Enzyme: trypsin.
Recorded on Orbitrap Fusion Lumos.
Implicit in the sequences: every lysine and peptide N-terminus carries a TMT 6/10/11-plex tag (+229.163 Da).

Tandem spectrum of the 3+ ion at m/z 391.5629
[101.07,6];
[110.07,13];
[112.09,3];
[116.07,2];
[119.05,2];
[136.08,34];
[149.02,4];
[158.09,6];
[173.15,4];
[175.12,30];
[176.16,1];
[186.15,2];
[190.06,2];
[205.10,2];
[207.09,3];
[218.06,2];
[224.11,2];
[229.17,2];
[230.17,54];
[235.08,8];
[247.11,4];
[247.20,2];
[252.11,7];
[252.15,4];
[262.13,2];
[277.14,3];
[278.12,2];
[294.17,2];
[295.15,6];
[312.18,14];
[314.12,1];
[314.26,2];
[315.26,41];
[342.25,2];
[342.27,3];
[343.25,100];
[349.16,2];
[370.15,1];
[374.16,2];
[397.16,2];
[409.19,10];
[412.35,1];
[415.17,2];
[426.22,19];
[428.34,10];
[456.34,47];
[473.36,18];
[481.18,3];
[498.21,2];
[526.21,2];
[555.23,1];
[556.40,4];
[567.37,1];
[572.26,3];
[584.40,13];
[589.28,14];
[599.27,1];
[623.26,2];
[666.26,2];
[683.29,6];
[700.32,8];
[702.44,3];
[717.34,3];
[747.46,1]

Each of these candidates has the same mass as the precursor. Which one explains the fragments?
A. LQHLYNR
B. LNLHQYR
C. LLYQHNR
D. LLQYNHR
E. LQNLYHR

D. Matching the b and y ions to the spectrum gives 2 for A, 2 for B, 6 for C, 9 for D and 3 for E.

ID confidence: 0.99
Fragment matches:
y1 175.12
y2 312.18
y3 426.22
y4 589.28
y5 717.34
b1 343.25
b2 456.34
b3 584.40
b4 747.46
y1-NH3 158.09
y2-H2O 294.17
y3-NH3 409.19
y3-NH3^2+ 205.10
y4-NH3 572.26
y5-NH3 700.32
b3-NH3 567.37
a1 315.26
a2 428.34
a3 556.40
internal NH-CO 224.11
internal NH 252.11
internal YNH 415.17
imm Q 101.07
imm H 110.07
imm R-NH3 112.09
imm Y 136.08
tag ion 230.17